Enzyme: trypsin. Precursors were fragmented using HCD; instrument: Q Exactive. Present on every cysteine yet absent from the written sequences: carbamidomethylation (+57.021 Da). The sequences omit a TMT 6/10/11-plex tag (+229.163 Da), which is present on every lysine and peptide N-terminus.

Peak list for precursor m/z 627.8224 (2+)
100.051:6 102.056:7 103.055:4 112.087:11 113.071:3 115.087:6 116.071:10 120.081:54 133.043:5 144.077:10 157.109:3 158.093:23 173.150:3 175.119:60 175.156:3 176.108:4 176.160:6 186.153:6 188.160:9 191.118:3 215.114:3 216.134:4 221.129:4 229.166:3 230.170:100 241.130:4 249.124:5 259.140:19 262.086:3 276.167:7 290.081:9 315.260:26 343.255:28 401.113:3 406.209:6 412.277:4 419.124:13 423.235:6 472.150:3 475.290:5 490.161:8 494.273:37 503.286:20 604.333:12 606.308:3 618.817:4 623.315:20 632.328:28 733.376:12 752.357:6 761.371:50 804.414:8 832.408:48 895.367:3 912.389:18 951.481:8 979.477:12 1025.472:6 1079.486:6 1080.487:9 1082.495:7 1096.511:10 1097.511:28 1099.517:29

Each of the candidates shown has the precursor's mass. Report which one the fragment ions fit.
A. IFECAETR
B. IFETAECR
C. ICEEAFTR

ICEEAFTR (C). The matched b and y ions number 5 for A, 3 for B and 13 for C.

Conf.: 99%
Labelled peaks: y1 175.119, y2 276.167, y3 423.235, y4 494.273, y5 623.315, y6 752.357, y7 912.389, b1 343.255, b2 503.286, b3 632.328, b4 761.371, b5 832.408, b6 979.477, y1-H2O 157.109, y1-NH3 158.093, y2-NH3 259.140, y3-NH3 406.209, y7-NH3 895.367, a1 315.260, a2 475.290, a3 604.333, a4 733.376, a5 804.414, a6 951.481, parent-H2O^2+ 618.817, int. FT-CO 221.129, int. FT 249.124, int. CE-CO 262.086, int. CE 290.081, int. CEE-H2O 401.113, int. CEE 419.124, int. CEEA 490.161, imm E 102.056, imm R-NH3 112.087, imm F 120.081, imm C(cam) 133.043, cleaved tag 230.170